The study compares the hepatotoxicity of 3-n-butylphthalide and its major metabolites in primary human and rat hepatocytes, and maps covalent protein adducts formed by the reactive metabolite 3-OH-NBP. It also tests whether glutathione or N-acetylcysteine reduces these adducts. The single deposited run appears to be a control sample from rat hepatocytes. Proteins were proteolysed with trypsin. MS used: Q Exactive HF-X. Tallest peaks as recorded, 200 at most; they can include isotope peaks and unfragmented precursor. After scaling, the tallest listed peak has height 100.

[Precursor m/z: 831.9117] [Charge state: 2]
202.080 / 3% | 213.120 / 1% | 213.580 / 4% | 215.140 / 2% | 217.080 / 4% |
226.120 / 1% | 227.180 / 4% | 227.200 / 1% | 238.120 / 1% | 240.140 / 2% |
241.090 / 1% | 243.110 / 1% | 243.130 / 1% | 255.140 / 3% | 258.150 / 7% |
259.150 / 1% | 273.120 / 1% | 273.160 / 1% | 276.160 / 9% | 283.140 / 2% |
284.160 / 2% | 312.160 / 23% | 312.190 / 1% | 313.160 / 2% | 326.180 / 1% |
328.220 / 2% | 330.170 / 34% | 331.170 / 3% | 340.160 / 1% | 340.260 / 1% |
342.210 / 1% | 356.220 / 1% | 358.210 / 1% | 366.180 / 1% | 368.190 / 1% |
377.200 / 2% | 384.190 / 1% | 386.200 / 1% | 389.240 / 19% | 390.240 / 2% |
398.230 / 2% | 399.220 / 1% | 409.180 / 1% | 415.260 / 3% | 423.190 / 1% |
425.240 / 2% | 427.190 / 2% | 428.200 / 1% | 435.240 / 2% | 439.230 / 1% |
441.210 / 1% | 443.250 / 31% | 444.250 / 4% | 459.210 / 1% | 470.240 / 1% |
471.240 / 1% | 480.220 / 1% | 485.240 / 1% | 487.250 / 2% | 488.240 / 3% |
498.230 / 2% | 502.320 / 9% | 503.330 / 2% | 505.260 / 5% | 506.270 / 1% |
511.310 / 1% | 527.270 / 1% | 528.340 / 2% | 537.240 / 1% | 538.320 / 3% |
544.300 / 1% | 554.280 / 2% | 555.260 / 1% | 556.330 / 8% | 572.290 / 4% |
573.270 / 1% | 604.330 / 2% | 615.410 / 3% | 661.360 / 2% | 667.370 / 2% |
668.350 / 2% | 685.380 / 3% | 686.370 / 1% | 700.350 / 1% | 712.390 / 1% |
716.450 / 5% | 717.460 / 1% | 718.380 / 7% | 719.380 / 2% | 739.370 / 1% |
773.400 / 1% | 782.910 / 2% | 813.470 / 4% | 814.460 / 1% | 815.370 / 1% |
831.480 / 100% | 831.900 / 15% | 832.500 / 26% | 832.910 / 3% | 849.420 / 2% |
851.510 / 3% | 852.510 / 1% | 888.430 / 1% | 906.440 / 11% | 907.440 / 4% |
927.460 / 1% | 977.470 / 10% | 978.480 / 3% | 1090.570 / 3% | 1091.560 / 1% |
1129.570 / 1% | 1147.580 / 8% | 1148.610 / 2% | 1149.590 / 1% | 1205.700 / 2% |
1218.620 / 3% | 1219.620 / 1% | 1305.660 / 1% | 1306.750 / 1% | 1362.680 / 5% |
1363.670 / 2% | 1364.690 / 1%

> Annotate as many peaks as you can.
276.16 is y2 | 377.20 is y3 | 505.26 is y4 | 604.33 is y5 | 661.36 is y6 | 718.38 is y7 | 849.42 is y8 | 906.44 is y9 | 977.47 is y10 | 1090.57 is y11 | 1147.58 is y12 | 1218.62 is y13 | 1305.66 is y14 | 1362.68 is y15 | 202.08 is b3 | 573.27 is b8 | 258.15 is y2-H2O | 487.25 is y4-H2O | 488.24 is y4-NH3 | 700.35 is y7-H2O | 888.43 is y9-H2O | 1129.57 is y12-H2O | 283.14 is b4-H2O | 340.16 is b5-H2O | 427.19 is b6-H2O | 498.23 is b7-H2O | 555.26 is b8-H2O | 668.35 is b9-H2O | 739.37 is b10-H2O | 273.12 is int(GSAG) | 719.38 is y7 isotope | 907.44 is y9 isotope | 978.48 is y10 isotope | 1219.62 is y13 isotope

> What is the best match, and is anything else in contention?
GGSVGSAGLAGMGGVQTEK
Chance of being right: 99%

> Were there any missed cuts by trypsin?
No.